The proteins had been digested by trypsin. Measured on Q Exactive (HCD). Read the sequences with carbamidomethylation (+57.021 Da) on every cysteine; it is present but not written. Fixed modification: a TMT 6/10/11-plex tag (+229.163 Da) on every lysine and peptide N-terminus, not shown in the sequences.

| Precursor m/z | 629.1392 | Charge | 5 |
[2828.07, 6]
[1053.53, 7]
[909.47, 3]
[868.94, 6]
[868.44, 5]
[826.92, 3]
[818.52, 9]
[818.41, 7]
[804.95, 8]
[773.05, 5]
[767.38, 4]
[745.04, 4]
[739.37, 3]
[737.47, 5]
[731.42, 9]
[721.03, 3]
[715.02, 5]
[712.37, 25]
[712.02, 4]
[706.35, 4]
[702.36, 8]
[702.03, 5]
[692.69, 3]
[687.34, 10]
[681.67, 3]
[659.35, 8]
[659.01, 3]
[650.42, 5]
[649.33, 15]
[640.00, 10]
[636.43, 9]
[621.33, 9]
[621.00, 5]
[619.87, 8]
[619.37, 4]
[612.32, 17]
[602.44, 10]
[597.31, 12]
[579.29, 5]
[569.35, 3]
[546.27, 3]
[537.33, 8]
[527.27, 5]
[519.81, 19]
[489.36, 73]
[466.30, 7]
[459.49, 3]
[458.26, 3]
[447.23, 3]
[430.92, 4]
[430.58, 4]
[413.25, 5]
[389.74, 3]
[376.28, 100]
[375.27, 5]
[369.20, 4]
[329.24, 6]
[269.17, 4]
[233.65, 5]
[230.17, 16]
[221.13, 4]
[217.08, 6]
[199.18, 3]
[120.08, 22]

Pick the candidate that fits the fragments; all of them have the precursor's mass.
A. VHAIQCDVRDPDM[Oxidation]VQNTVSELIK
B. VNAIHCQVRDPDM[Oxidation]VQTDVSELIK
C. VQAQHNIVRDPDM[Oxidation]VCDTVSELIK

Answer A: VHAIQCDVRDPDM[Oxidation]VQNTVSELIK. The b and y ions that match come to 15 for A, 5 for B and 5 for C.

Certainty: strong, 90%
Labelled peaks: SE internal at 217.08; intact tag at 230.17; b2^2 at 233.65; b3^2 at 269.17; b1 at 329.24; y1 at 376.28; b5^2 at 389.74; b2 at 466.30; y2 at 489.36; b7^2 at 527.27; b3 at 537.33; y3 at 602.44; b4 at 650.42; b10^2 at 712.37; b12^2 at 818.41; y5 at 818.52; b7 at 1053.53